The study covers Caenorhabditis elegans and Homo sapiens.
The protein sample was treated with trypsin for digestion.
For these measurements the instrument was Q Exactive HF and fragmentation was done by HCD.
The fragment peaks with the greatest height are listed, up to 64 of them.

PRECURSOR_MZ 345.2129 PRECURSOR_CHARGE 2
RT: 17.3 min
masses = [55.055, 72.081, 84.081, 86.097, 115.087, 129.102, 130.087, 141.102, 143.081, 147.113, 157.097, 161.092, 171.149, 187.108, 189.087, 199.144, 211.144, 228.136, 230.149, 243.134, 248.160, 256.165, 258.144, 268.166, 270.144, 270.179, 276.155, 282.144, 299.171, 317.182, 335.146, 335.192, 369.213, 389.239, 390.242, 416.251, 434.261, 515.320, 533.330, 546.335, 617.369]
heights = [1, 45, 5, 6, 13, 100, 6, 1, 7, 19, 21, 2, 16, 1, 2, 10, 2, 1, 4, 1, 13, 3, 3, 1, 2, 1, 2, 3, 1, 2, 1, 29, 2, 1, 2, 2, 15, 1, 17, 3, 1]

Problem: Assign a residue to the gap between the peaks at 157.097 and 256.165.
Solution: The gap comes to 99.068. The residue that fits is valine (V), residue mass 99.068.

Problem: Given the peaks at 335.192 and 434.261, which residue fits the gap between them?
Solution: The peaks are 99.069 apart, matching valine (V) with residue mass 99.068.

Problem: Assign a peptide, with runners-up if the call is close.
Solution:
- GVVVSTK: secure

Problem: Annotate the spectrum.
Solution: 147.113 = y1+ | 248.160 = y2+ | 335.192 = y3+ | 434.261 = y4+ | 533.330 = y5+ | 157.097 = b2+ | 256.165 = b3+ | 130.087 = y1-NH3+ | 230.149 = y2-H2O+ | 317.182 = y3-H2O+ | 416.251 = y4-H2O+ | 515.320 = y5-H2O+ | 129.102 = a2+ | 161.092 = internal-ST-CO | 171.149 = internal-VV-CO | 187.108 = internal-VS | 189.087 = internal-ST | 199.144 = internal-VV | 72.081 = immonium V | 84.081 = immonium K-NH3